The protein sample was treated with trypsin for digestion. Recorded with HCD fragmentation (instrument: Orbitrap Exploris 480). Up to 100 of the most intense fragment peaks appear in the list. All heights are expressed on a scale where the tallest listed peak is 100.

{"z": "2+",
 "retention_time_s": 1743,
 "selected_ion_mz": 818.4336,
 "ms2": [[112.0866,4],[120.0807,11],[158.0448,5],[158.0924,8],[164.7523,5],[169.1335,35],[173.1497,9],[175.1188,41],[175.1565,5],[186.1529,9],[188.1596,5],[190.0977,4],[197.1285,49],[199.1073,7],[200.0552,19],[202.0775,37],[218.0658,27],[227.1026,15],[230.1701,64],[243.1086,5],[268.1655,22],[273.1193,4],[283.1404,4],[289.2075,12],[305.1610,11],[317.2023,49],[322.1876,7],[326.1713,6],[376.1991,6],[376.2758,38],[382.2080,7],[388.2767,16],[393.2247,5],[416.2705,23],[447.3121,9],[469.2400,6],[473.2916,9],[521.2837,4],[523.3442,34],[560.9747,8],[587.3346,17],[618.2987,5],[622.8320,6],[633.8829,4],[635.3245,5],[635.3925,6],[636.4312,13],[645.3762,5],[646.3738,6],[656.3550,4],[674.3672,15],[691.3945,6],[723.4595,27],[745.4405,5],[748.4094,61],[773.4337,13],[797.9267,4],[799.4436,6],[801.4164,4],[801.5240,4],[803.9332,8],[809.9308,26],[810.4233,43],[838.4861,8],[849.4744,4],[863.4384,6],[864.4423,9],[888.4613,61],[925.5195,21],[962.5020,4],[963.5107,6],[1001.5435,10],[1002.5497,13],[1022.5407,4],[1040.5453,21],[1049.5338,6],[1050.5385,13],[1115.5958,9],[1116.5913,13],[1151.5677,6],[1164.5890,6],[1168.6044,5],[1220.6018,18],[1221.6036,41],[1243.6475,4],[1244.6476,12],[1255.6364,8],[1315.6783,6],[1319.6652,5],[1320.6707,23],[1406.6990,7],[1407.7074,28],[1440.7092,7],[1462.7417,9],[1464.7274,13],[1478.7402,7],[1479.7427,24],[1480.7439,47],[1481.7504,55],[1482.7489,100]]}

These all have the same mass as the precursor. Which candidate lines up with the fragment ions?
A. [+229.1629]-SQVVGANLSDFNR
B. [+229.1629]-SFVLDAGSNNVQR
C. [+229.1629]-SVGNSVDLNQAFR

Chosen: C ([+229.1629]-SVGNSVDLNQAFR). Match counts for b and y ions: 3 for A, 3 for B and 21 for C.

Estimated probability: 99%
Fragment ions:
112.0866  immonium R-17
120.0807  immonium F
158.0924  y1-17
175.1188  y1
230.1701  whole tag
289.2075  a1
305.1610  y2-17
317.2023  b1
322.1876  y2
376.1991  y3-17
388.2767  a2
393.2247  y3
416.2705  b2
473.2916  b3
521.2837  y4
587.3346  b4
618.2987  y5-17
635.3245  y5
646.3738  a5
656.3550  b5-18
674.3672  b5
745.4405  a6
748.4094  y6
773.4337  b6
863.4384  y7
888.4613  b7
962.5020  y8
1001.5435  b8
1049.5338  y9
1115.5958  b9
1116.5913  b9+i
1220.6018  y11
1243.6475  b10
1319.6652  y12